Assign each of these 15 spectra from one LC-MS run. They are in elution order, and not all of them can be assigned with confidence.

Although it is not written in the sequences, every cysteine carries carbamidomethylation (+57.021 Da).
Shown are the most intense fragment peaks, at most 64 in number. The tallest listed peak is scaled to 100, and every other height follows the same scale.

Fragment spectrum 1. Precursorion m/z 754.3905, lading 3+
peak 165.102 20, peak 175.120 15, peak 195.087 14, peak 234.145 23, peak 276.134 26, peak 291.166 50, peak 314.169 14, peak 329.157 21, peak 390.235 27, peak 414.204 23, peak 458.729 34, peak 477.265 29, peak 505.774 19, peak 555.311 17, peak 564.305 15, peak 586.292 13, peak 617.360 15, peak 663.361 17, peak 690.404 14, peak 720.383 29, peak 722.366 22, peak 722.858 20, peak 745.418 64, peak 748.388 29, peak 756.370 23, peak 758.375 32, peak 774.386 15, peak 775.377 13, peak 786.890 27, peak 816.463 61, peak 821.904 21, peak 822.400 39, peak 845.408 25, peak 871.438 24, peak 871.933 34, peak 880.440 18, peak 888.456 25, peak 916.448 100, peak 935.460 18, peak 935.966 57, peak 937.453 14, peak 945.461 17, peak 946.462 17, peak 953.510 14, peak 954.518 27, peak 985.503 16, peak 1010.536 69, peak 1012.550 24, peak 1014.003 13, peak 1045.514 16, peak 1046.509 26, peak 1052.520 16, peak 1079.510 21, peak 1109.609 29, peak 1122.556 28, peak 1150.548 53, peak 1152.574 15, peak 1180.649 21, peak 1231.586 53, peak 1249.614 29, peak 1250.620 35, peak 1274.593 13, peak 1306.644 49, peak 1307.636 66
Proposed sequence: RGDIGSTSAAYAVGHAGAVQVGSK as its M+2 isotope - 0.99
Matched peaks:
b10 916.448
y11 1010.536
b14 isotope 1307.636
y8 745.418
y9 816.463
b20 2+ isotope 935.966
b12 1150.548
b13-H2O 1231.586
y3 291.166
b14 1306.644
b18 2+ isotope 822.400
b13 isotope 1250.620
b10 2+ 458.729
y19-H2O 2+ 871.933
y10 2+ 477.265
b13 1249.614
y12 1109.609
a12 1122.556
y4 390.235
y10 isotope 954.518
b9 845.408
a10 888.456
b19 2+ 871.438
b8-H2O 756.370
b9-H2O 2+ 414.204
y2 234.145
b15 2+ 722.366
b18 2+ 821.904
y13 1180.649
b3 329.157
b11 1079.510
y11 2+ 505.774
b20 2+ 935.460
y14-H2O 2+ 663.361
y12 2+ 555.311
y6 617.360
b8 774.386
GH internal 195.087
y10 953.510
b6 586.292

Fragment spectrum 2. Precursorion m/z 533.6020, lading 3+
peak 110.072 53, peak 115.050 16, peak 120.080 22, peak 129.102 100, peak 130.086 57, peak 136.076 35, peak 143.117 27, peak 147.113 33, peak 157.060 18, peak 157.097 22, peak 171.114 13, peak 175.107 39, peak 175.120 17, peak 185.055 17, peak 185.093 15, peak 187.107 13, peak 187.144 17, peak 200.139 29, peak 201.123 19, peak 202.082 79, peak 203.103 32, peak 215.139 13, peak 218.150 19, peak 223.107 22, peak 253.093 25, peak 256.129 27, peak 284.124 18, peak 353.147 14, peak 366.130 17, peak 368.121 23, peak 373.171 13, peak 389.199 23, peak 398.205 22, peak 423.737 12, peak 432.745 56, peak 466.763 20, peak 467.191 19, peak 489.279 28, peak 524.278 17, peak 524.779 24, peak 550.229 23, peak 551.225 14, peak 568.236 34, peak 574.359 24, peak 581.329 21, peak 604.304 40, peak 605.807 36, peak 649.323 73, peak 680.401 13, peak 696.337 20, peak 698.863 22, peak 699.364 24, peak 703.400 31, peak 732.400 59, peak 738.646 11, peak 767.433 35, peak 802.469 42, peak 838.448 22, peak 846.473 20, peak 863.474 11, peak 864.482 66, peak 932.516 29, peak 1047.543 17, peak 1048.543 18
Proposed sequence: SNVSYDSIKDNLSR as its M+1 isotope - 0.99
Matched peaks:
b2 202.082
y11 2+ 649.323
y6 732.400
y5 604.304
y10 2+ 605.807
Imm-Y 136.076
y8 932.516
y4 489.279
y12 2+ isotope 699.364
y9 2+ isotope 524.779
y12 2+ 698.863
y8 2+ 466.763
b3-NH3 284.124
y9 isotope 1048.543
y9 1047.543
b2-NH3 185.055
SYD internal 366.130
y9 2+ 524.278
y1 175.120

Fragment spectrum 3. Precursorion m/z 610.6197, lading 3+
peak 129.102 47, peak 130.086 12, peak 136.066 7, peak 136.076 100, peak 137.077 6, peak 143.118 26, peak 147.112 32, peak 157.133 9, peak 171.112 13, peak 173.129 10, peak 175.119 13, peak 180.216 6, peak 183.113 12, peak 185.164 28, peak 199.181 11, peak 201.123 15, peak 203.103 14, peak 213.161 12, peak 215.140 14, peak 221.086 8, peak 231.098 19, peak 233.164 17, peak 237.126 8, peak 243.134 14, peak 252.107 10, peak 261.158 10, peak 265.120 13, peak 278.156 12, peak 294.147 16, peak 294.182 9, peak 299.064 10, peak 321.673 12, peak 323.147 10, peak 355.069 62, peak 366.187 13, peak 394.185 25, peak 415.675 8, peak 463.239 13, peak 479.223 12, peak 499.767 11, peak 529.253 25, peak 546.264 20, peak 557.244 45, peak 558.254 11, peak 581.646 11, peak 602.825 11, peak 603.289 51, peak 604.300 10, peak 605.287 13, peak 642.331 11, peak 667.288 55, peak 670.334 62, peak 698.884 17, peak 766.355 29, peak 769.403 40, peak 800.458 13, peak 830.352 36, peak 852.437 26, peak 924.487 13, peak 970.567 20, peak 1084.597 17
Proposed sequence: ANAHYIVTEYGMANM(ox)K as its M+1 isotope - 0.80 / ANAHYIVTEYGM(ox)ANMK as its M+1 isotope - 0.20
Positional isomers that this scan does not fully resolve.
Matched peaks, taking the likeliest candidate:
Imm-Y 136.076
b6 670.334
y6 667.288
y6-CH4SO 603.289
y1-H2O 129.102
b5 557.244
b7 769.403
y7 830.352
y1 147.112
y7-CH4SO 766.355
b8-H2O 852.437
a5 529.253
b4 394.185
y2 294.147
a4 366.187
y4 479.223
y1-NH3 130.086
a6 642.331
NAH internal 323.147
y7 2+ 415.675
Imm-Y isotope 137.077

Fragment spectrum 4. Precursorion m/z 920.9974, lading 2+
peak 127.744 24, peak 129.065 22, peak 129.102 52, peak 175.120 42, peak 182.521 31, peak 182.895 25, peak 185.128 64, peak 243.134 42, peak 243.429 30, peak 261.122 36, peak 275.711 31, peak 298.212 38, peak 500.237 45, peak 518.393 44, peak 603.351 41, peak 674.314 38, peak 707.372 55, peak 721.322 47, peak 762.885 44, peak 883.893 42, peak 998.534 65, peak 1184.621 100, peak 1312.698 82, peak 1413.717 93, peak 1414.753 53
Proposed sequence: LALETGASVDIQHISSAK as its M+1 isotope - 0.90
Matched peaks:
y11 1184.621
y14 1413.717
y13 1312.698
y9 998.534
b2 185.128
y14 2+ 707.372
y1-H2O 129.102
y15-H2O 2+ 762.885
LE internal 243.134
b3 298.212
GA internal 129.065

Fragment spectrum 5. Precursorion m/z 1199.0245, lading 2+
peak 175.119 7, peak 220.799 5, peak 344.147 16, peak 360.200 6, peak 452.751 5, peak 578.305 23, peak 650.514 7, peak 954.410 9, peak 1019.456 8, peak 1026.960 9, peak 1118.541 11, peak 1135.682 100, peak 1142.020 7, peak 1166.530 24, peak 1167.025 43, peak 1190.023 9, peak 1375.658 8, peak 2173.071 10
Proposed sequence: DIDFSTYDKEVEM(ox)NDAFGAGR as its M+1 isotope - 0.90
Matched peaks:
p-CH4SO 2+ isotope 1167.025
p-CH4SO 2+ 1166.530
y6 578.305
b3 344.147
y18 2+ 1026.960
y9 954.410
y13-CH4SO 1375.658
y10-CH4SO 1019.456
y1 175.119
y4 360.200

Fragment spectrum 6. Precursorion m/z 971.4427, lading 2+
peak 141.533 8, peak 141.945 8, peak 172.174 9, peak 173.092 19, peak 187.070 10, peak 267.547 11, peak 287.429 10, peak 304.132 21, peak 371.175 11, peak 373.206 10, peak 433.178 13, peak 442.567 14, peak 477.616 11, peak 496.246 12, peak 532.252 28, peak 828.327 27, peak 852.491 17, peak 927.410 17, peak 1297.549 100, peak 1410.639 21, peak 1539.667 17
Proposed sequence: TAMVEIPCIVGCN(deam)GYEK - 0.90
Matched peaks:
y11 1297.549
b5 532.252
y7 828.327
b3 304.132
y12 1410.639
b2 173.092
y13 1539.667
y4 496.246
IPC internal 371.175

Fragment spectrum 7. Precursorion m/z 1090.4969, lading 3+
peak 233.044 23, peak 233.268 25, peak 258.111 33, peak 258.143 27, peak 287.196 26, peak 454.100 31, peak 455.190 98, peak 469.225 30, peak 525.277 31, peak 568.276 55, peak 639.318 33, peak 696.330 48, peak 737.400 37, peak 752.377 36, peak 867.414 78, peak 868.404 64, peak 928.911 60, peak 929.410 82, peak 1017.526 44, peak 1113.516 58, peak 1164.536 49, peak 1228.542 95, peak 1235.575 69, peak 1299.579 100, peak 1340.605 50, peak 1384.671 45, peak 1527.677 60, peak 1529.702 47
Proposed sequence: TSHEIQKIEMWDNEDLADM(ox)VDYEALEK as its M+1 isotope - 0.90
Matched peaks:
y11 1299.579
b4 455.190
y10 1228.542
b15 2+ isotope 929.410
y7 867.414
y11-CH4SO 1235.575
b15 2+ 928.911
y13 1527.677
y9 1113.516
b5 568.276
b22 2+ 1340.605
y10-CH4SO 1164.536
b6 696.330
y6 752.377
y2-H2O 258.143

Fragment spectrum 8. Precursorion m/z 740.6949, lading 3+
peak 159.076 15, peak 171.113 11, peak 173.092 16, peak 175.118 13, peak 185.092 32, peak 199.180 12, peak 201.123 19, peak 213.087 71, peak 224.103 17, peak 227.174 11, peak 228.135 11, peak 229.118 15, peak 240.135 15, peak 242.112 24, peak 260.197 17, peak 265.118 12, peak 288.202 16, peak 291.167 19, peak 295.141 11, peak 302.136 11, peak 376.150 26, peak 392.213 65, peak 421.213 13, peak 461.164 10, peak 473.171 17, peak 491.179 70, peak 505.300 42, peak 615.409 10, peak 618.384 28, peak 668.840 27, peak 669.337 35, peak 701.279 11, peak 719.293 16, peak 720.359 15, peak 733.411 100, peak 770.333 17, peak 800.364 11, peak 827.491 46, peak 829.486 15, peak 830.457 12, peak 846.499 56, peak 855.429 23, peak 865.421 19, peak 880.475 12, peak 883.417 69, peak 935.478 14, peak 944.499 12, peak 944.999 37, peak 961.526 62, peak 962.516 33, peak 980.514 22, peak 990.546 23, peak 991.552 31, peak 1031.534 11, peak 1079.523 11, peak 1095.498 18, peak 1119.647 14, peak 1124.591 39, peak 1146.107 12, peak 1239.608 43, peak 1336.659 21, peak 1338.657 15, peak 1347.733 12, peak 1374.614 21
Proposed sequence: YKEEYGLPDYDIDIITGSK as its M+1 isotope - 0.90
Matched peaks:
y7 733.411
PD internal 213.087
PDYD internal 491.179
b7 883.417
y4 392.213
y9 961.526
y8 846.499
y11 1239.608
y5 505.300
y10 1124.591
y12 2+ isotope 669.337
PD-CO internal 185.092
y6 618.384
y12 2+ 668.840
PDY internal 376.150
a7 855.429
y12 1336.659
DI-CO internal 201.123
y3 291.167
b7-H2O 865.421
b9 1095.498
b6 770.333
PDYDID internal 719.293
TG internal 159.076
DI internal 229.118
b3 421.213
y9-NH3 944.499
II-CO internal 199.180
GL internal 171.113
II internal 227.174

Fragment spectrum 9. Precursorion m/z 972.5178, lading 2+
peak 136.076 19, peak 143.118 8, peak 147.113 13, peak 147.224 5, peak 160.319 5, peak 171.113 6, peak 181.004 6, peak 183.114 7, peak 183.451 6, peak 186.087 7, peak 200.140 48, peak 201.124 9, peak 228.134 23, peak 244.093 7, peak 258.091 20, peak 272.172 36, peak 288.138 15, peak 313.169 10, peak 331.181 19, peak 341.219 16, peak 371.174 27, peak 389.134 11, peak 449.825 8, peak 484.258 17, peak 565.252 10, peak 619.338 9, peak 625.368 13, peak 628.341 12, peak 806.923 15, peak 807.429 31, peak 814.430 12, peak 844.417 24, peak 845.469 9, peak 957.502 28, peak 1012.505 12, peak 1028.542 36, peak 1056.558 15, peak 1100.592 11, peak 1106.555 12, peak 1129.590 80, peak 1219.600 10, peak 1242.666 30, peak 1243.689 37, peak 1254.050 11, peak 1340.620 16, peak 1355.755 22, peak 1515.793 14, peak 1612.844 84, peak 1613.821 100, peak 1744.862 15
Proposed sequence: AKMPCLITALSELNEPR as its M+1 isotope - 0.99
Matched peaks:
y14 1612.844
y10 1129.590
b2 200.140
y2 272.172
y9 1028.542
y14 2+ isotope 807.429
y11 1242.666
y8 957.502
PCL internal 371.174
y7 844.417
LN internal 228.134
y12 1355.755
PC internal 258.091
b3 331.181
PCLI internal 484.258
y14 2+ 806.923
y13 1515.793
y5 628.341
b7 814.430
MPC internal 389.134
b3-H2O 313.169
LS internal 201.124
b2-NH3 183.114
NE internal 244.093

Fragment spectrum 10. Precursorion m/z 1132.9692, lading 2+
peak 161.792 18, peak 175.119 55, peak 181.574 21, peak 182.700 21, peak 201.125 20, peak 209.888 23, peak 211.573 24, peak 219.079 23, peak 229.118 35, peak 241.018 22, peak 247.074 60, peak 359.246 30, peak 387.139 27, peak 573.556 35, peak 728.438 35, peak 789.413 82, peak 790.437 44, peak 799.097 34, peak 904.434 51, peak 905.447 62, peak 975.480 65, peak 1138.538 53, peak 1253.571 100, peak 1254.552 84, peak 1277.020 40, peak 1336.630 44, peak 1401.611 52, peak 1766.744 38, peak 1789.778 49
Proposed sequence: DMVEEM(ox)QMDYADSVEDAIR as its M+2 isotope - 0.55 / DMVEEMQM(ox)DYADSVEDAIR as its M+2 isotope - 0.35
Positional isomers that this scan does not fully resolve.
Matched peaks, taking the likeliest candidate:
y11 1253.571
y7 789.413
y9 975.480
b2 247.074
y1 175.119
y10 1138.538
y8 904.434
VE internal 229.118
y3 359.246
a2 219.079
VE-CO internal 201.125

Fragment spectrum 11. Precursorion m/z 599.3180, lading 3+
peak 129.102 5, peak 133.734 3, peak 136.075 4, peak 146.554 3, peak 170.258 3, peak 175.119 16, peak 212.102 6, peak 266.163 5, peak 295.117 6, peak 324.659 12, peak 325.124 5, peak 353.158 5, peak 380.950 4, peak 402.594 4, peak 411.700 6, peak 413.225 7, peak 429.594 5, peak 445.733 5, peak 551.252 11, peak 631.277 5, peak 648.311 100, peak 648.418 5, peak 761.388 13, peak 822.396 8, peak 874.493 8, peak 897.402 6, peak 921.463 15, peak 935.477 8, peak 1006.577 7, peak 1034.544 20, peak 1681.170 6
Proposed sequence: KHFFFDVLIPNFDR as its M+1 isotope - 0.99
Matched peaks:
y5 648.311
b8 1034.544
y1 175.119
b7 921.463
y6 761.388
y5 2+ 324.659
y4 551.252
b6 822.396
b3 413.225
PN internal 212.102
b6 2+ 411.700
b2 266.163
y5-NH3 631.277

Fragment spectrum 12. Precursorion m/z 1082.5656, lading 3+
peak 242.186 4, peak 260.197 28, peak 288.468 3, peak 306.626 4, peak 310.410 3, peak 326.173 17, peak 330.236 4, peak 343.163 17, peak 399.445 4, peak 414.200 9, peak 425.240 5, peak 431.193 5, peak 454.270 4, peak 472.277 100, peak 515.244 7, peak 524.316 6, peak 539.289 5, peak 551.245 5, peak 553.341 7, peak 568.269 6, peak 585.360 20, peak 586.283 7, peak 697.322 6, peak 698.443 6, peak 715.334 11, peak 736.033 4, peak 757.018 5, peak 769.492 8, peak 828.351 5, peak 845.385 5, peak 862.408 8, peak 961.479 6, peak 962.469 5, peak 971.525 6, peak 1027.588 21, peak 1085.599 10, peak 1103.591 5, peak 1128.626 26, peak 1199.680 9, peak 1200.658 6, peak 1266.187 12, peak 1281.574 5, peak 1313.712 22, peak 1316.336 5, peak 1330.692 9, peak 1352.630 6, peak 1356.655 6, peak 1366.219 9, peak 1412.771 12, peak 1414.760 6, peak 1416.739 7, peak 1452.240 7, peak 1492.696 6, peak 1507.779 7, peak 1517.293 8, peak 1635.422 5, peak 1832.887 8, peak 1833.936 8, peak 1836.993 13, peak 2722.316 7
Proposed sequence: none found

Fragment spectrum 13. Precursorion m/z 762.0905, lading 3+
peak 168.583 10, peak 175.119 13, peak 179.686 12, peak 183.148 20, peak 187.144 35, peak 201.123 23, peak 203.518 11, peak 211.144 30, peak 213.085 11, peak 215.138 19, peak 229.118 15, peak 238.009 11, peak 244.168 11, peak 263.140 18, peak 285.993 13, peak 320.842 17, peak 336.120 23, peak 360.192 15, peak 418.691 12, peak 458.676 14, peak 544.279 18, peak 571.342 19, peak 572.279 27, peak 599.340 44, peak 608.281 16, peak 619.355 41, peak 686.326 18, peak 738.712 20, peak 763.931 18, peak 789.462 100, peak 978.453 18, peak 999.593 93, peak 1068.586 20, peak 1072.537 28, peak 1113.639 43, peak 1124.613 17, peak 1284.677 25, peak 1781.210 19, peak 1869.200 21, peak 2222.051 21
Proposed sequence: KEDIIPFGGNVNPLGISPLFR as its M+1 isotope - 0.85
Matched peaks:
y7 789.462
y9 999.593
b5 599.340
y10 1113.639
y5 619.355
PFGGNV internal 572.279
a5 571.342
y1 175.119

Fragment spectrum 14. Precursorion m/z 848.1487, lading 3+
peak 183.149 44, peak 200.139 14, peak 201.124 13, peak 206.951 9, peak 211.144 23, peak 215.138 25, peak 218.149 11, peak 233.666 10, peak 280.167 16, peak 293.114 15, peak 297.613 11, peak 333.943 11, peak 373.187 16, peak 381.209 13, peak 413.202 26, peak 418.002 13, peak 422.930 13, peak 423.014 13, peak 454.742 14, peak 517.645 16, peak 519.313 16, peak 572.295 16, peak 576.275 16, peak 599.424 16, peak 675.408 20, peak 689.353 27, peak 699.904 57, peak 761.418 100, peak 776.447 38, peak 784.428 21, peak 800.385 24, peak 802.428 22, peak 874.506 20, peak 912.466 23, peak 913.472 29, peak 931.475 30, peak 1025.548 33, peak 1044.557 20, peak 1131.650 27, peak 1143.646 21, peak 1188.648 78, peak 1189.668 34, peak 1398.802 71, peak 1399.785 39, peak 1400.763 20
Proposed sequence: ELPTVDYILVPIGGGGLATGVSTLAK as its M+1 isotope - 0.90
Matched peaks:
y14 1188.648
y16 1398.802
y16 2+ 699.904
LP-CO internal 183.149
y8 776.447
b8 931.475
b8-H2O 913.472
y13 1131.650
PTVDYI internal 689.353
PTVD internal 413.202
a2 215.138
b7-H2O 800.385
LP internal 211.144
b10 1143.646
b9 1044.557
y7 675.408
y5 519.313
y2-H2O 200.139
y2-NH3 201.124
y2 218.149

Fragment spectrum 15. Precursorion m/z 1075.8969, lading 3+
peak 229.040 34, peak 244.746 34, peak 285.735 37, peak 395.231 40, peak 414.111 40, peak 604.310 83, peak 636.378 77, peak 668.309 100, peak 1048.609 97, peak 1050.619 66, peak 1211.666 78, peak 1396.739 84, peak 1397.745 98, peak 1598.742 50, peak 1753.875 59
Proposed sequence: KTSVINFNNPDAAVENLGQYGELLLQTFK as its M+2 isotope - 0.50
Matched peaks:
y12 isotope 1397.745
y9 1048.609
y12 1396.739
y10 1211.666
y5 636.378
y3 395.231

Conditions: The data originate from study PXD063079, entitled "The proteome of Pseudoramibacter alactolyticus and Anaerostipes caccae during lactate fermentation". The study's record names Anaerostipes caccae and Pseudoramibacter alactolyticus. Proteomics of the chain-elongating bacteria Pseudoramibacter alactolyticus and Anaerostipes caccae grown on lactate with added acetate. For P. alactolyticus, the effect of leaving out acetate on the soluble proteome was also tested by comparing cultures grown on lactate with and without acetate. Mid-exponential cell pellets lysed by bead beating in deoxycholate/B-PER, TCA precipitation, reduction/alkylation, trypsin digestion, C18 tip cleanup; label-free nanoLC-MS/MS on Q Exactive, C18, positive mode, Top10 DDA. Conditions of this sample: material: cells; time: mid-exponential phase. Digestion protease: trypsin. These are HCD spectra acquired on Q Exactive.